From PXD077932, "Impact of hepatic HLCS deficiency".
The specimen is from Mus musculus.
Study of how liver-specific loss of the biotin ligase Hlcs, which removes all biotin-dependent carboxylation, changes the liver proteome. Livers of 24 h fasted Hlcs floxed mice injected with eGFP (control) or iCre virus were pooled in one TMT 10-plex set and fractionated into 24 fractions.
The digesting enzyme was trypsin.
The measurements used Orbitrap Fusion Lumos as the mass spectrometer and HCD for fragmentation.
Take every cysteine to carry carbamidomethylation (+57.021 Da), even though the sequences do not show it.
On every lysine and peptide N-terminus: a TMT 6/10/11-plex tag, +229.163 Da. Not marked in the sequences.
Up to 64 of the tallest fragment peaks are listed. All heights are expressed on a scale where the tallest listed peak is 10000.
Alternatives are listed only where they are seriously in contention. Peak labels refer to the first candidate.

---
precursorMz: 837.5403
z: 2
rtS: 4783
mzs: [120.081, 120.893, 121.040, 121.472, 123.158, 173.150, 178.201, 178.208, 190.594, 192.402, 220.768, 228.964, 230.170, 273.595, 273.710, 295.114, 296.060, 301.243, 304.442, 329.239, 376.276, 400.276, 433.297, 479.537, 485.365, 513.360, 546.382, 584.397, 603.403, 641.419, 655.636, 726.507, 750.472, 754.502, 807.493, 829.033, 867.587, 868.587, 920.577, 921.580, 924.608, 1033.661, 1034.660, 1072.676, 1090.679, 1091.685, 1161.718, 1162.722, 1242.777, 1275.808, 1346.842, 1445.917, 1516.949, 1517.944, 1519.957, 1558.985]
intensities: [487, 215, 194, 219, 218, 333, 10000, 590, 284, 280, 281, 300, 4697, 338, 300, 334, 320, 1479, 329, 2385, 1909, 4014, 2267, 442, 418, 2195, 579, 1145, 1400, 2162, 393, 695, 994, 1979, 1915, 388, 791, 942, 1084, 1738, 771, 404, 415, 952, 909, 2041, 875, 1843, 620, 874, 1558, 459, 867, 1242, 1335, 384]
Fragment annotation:
376.276,y1
433.297,y2
546.382,y3
603.403,y4
750.472,y5
807.493,y6
920.577,y7
1033.661,y8
1090.679,y9
1161.718,y10
329.239,b1
400.276,b2
513.360,b3
584.397,b4
641.419,b5
754.502,b6
867.587,b7
924.608,b8
301.243,a1
485.365,a3
726.507,a6
829.033,prec-NH3++
120.081,imm(F)
230.170,whole tag
1034.660,y8 M+1
Rank 1: VALAGLLGFGLGK
P(correct): 99%
Modifications: only the fixed ones; Formula: C74[13C]8H138N16[15N]2O18; Theoretical neutral mass: 1673.0646 Da; Precursor error: +0.9 ppm; Explained intensity: 55%; Organism: Mus musculus; Measured neutral mass: 1673.066 Da; Residues whose order the peaks leave open: none